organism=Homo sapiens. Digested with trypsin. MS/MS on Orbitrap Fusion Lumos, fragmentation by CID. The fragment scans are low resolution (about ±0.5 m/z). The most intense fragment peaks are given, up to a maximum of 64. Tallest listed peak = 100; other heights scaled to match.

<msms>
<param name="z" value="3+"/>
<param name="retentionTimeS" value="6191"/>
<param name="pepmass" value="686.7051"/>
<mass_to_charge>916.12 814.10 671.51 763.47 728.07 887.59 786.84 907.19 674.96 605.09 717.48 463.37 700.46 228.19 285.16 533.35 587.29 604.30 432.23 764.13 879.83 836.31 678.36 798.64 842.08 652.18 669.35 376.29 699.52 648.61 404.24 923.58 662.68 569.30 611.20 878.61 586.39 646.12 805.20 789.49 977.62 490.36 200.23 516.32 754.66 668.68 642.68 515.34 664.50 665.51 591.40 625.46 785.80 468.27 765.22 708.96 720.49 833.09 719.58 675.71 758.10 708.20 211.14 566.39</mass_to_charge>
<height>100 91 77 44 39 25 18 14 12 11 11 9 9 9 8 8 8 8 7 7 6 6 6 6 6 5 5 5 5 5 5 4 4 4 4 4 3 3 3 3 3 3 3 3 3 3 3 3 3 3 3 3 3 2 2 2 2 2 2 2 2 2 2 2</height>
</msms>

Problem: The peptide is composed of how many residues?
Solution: The peptide has 17 residues.

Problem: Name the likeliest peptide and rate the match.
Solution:
- NLGFTAIPLHGQMSQSK[+229.1629]	99%

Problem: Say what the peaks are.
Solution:
200.23,a2
228.19,b2
285.16,b3
376.29,y1
432.23,b4
463.37,y2
515.34,b5-18
587.29,b6-17
591.40,y3
604.30,b6
605.09,y15-18^3+
625.46,b12^2+
671.51,y10^2+
678.36,y4
700.46,b7-17
717.48,b7
728.07,y11^2+
763.47,y12^2+
814.10,y13^2+
842.08,b16^2+
887.59,y14^2+
907.19,y15-18^2+
916.12,y15^2+

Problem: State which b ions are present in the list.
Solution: b2, b3, b4, b6, b7, b12 and b16.

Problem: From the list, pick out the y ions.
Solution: y1, y2, y3, y4, y10, y11, y12, y13, y14 and y15.

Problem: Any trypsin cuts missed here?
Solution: Missed sites: 0.

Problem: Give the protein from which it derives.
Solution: Probable ATP-dependent RNA helicase DDX47 (DDX47, Q9H0S4), residues 285 to 301.